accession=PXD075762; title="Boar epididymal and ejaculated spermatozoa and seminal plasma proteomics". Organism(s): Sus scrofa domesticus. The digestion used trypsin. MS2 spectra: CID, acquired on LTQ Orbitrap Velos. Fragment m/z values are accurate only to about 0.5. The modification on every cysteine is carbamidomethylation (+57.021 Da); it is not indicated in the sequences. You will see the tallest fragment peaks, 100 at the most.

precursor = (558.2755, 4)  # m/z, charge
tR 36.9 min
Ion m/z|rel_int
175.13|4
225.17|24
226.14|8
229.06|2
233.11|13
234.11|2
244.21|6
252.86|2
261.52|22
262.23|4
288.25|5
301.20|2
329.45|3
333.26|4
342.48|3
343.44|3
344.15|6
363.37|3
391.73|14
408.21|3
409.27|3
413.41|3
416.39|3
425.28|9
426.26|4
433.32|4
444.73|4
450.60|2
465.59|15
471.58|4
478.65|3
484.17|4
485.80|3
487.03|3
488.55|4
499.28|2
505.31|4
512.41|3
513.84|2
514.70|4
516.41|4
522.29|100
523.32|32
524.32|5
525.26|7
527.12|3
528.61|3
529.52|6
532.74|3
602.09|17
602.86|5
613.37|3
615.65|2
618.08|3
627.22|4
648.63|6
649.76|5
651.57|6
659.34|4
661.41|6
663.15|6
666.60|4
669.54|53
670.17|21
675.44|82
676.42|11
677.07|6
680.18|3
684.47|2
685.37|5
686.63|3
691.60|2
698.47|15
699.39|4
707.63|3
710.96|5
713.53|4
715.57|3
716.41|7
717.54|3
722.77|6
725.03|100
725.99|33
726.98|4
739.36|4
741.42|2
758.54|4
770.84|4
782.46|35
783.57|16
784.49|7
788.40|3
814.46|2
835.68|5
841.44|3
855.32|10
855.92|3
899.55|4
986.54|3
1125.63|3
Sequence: SHHAEEERPEFVPYPHLR - secure
Calculated monoisotopic mass: 2229.0715 Da
Precursor mass error: +0.6 ppm
Share of listed intensity explained: 54%
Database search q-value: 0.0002
Protein match: Cytochrome c oxidase subunit (COX6A1, A0A4X1T7E7)
Position in protein: 63-80
Protein's organism: Sus scrofa
Residues the ladder does not order: S1-H2, H3-A4, E5-E10
Ion assignments: 725.03: b12++, 522.29: y4, 675.44: b11++, 669.54: y16+++, 782.46: y6, 523.32: y4 isotope, 225.17: b2, 602.09: b10++, 783.57: y6 isotope, 391.73: y6++, 855.32: b14++, 425.28: y3, 288.25: y2, 685.37: y5, 433.32: b4, 175.13: y1